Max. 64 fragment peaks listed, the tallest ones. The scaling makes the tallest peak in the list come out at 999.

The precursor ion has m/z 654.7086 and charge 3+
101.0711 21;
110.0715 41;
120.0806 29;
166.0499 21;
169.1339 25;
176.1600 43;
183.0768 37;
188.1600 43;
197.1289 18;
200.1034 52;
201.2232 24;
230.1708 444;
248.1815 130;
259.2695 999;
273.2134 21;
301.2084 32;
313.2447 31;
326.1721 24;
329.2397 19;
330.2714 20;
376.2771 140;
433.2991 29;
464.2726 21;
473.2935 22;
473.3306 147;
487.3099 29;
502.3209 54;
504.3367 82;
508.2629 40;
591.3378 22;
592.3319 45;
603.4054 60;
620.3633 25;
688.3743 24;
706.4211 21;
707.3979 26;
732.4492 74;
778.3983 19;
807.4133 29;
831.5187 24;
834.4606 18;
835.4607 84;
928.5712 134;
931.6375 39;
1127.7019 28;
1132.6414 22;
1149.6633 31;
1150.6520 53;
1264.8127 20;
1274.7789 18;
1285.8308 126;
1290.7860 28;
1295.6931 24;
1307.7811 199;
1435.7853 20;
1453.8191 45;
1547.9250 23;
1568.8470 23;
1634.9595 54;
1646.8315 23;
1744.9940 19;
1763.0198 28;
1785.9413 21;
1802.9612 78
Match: AQQSFDK[TMT6plex]PVEVQK[TMT6plex]
Conf.: almost certain, 99%
Lower-ranked matches: none found
PTMs: a TMT 6/10/11-plex tag on K7 and a TMT 6/10/11-plex tag on K13 | Theoretical neutral mass: 1961.0988 Da | Precursor error: +2.6 ppm | Cleavages seen: 10 of 12 | Species: Bacillus subtilis
Explained peaks:
101.07  imm(Q)
120.08  imm(F)
183.08  b2-NH3
200.10  b2
230.17  tag ion
326.17  int PVE
376.28  y1
487.31  y2-NH3
504.34  y2
603.41  y3
620.36  int FDK[TMT6plex]
707.40  int SFDK[TMT6plex]
732.45  y4
831.52  y5
928.57  y6
1285.83  y7
1547.93  y9
1568.85  b12-H2O
1634.96  y10
1744.99  y11-H2O
1763.02  y11

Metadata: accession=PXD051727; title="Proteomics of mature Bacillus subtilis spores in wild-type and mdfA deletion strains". The sample analysed here came from Bacillus subtilis PY79. Sample conditions: strain: PY79; material: mature spores; extract: high pH reversed-phase peptide fraction; fraction: 3. The peptides result from digestion with trypsin. The mass spectrometer used for acquisition was Orbitrap Fusion.